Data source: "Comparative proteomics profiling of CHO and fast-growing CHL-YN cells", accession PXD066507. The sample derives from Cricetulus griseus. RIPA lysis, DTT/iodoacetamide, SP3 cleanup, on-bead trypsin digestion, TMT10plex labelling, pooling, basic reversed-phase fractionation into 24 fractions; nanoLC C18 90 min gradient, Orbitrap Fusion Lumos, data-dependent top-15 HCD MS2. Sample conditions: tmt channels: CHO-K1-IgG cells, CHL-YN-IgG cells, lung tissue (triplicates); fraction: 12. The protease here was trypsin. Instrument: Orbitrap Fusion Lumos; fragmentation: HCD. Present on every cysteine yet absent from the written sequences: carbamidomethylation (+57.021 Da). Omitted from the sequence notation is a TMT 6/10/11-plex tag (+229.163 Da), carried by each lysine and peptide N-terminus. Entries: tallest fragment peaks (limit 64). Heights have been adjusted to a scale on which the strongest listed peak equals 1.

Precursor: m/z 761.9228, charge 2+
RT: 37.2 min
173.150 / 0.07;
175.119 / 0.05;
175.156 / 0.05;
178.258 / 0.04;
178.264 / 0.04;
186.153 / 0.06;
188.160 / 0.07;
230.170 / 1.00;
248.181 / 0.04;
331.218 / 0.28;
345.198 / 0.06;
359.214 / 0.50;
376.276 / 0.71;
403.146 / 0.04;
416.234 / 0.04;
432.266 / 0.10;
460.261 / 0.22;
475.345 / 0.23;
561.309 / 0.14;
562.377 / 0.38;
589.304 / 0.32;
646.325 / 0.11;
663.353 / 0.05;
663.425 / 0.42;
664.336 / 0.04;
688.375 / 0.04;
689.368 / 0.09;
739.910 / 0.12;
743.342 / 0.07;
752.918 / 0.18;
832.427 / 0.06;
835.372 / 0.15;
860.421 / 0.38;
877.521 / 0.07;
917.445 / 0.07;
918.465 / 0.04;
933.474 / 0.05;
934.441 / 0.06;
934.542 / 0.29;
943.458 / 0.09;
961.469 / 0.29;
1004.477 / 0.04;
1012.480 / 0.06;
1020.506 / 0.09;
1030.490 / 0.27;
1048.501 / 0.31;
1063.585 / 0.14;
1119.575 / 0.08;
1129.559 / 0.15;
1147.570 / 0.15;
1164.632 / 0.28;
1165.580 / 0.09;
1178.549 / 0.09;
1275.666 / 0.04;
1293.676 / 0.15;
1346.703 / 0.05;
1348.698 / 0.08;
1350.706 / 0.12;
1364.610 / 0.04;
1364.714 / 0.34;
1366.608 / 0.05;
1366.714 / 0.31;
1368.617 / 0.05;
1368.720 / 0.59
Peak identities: 376.276: y1 +K, 475.345: y2 +V, 562.377: y3 +S, 663.425: y4 +T, 877.521: y6 +DV, 934.542: y7 +G, 1063.585: y8 +E, 1164.632: y9 +T, 359.214: b1 +E, 460.261: b2 +T, 589.304: b3 +E, 646.325: b4 +G, 860.421: b6 +DV, 961.469: b7 +T, 1048.501: b8 +S, 1147.570: b9 +V, 743.342: b5-H2O, 943.458: b7-H2O, 1030.490: b8-H2O, 1129.559: b9-H2O, 331.218: a1, 432.266: a2, 561.309: a3, 832.427: a6, 933.474: a7, 1020.506: a8, 1119.575: a9, 752.918: prec-H2O^2, 403.146: int TEGD, 230.170: cleaved tag
Peptide: ETEGDVTSVK (prob. 0.99)
PTMs: only the fixed ones | Calculated monoisotopic mass: 1521.8292 Da | Share of listed intensity explained: 69% | Residues whose order the peaks leave open: D5-V6